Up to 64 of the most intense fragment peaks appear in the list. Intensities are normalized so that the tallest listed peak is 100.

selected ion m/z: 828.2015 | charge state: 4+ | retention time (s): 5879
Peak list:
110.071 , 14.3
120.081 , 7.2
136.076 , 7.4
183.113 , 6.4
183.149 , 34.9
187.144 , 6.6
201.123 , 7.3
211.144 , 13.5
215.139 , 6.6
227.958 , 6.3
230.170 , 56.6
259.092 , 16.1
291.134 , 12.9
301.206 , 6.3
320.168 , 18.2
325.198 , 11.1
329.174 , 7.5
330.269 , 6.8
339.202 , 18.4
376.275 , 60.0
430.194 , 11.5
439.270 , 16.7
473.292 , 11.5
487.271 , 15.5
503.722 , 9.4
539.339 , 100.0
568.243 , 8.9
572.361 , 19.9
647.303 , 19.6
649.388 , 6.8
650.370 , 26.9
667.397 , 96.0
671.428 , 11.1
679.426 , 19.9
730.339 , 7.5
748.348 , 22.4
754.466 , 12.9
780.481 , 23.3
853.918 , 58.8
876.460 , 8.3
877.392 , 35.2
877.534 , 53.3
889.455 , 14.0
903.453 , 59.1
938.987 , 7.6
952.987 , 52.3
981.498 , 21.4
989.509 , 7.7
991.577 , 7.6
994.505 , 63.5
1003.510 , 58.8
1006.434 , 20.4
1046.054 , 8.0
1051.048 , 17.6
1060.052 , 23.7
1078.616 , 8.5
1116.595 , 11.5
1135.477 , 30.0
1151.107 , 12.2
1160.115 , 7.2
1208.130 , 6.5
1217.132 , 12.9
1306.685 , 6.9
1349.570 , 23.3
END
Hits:
- (tmt)-AGEC(cam)TEEEVDK(tmt)VVTIISNPLQYK(tmt) (99%)
Chemical formula: C137[13C]12H244N31[15N]3O47S; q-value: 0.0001; Neutral mass: 3308.777 Da; Order not fixed by the main ion series: G2-E3, V9-D10
Fragment ions:
376.275: y1 +K(tmt)
539.339: y2 +Y
667.397: y3 +Q
780.481: y4 +L
877.534: y5 +P
439.270: y5^2+
991.577: y6 +N
1078.616: y7 +S
301.206: b1 +(tmt)-A
487.271: b3 +GE
647.303: b4 +C(cam)
748.348: b5 +T
877.392: b6 +E
1006.434: b7 +E
1135.477: b8 +E
1349.570: b10 +VD
853.918: b11^2+ +K(tmt)
903.453: b12^2+ +V
952.987: b13^2+ +V
1003.510: b14^2+ +T
1060.052: b15^2+ +I
1116.595: b16^2+ +I
1160.115: b17^2+ +S
1217.132: b18^2+ +N
649.388: y3-H2O
650.370: y3-NH3
730.339: b5-H2O
994.505: b14-H2O^2+
1051.048: b15-H2O^2+
1151.107: b17-H2O^2+
1208.130: b18-H2O^2+
183.113: int(VT-H2O)
183.149: int(PL-CO)
187.144: int(TI-CO)
201.123: int(VT)
211.144: int(PL)
215.139: int(TI)
259.092: int(EE)
339.202: int(PLQ)
473.292: int(DK(tmt))
572.361: int(VDK(tmt))
671.428: int(VDK(tmt)V)
136.076: immonium Y
230.170: intact tag

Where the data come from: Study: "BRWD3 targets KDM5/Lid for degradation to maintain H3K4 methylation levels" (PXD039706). Biological source: Drosophila melanogaster. The sample: material: embryos; time: 18-24 h after egg laying; extract: anti-HA immunoprecipitation; mixed conditions: BRWD3-HA IP and Oregon-R control IP, 3 replicates each. Digestion protease: trypsin. Spectra were recorded on Orbitrap Fusion using HCD fragmentation.